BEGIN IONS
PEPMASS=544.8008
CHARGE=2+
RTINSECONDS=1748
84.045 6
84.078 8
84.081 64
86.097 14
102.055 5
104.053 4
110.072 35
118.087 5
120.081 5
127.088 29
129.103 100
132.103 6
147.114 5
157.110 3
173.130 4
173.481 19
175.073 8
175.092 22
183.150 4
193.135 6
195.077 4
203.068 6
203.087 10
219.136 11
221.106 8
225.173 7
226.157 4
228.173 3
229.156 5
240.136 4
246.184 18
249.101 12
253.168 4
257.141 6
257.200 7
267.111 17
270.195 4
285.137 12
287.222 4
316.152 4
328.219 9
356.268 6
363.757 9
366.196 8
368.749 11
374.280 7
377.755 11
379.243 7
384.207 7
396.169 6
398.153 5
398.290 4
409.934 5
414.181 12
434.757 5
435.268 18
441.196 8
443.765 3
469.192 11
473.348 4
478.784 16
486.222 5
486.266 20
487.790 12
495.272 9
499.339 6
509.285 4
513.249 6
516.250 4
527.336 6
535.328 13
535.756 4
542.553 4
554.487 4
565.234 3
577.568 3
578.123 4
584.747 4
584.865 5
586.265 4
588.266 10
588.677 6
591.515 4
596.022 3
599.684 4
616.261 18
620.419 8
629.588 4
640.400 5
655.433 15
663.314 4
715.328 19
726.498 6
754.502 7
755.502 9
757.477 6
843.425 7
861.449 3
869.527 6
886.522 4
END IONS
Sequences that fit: {"AMEHFVKKV": "99%"}
Modified residues: none
Calculated monoisotopic mass: 1087.5848 Da
Precursor error: +2.0 ppm
Backbone bonds with an ion: 8 of 8
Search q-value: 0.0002
Protein match: A-kinase anchor protein 8-like (AKAP8L, Q9ULX6)
Residues: 471-479
Neutral mass: 1087.587 Da
Order not shown by the fragments: none
Ions assigned: 118.087 y1 | 246.184 y2 | 374.280 y3 | 473.348 y4 | 620.419 y5 | 757.477 y6 | 379.243 y6++ | 886.522 y7 | 443.765 y7++ | 509.285 y8++ | 203.087 b2 | 469.192 b4 | 616.261 b5 | 715.328 b6 | 843.425 b7 | 486.266 b8++ | 228.173 y2-H2O | 229.156 y2-NH3 | 356.268 y3-H2O | 434.757 y7-H2O++ | 175.092 a2 | 441.196 a4 | 588.266 a5 | 384.207 int HFV | 396.169 int EHF-H2O | 398.153 int MEH | 414.181 int EHF | 513.249 int EHFV | 84.045 imm. E-H2O | 84.081 imm. K-NH3 | 102.055 imm. E | 104.053 imm. M | 110.072 imm. H | 120.081 imm. F
Probable second peptide in the scan: RLKEKVDSL/2 at m/z 544.33, with 132.103 y1 | 219.136 y2 | 270.195 b2 | 398.290 b3 | 527.336 b4 | 655.433 b5 | 754.502 b6 | 869.527 b7

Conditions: Sample origin: Homo sapiens. Sample conditions: run type: fraction series; strain: SK-N-MC expressing HLA-A*02:01; material: cells; health: Ewing sarcoma; treatment: interferon gamma; dose: 100 IU/mL; time: 24 h; extract: HLA class I peptides (bb7.2 immunoprecipitation); fraction: 4. No digest: the peptides were measured without adding a protease. The spectra come from Orbitrap Fusion, and fragmentation was by HCD.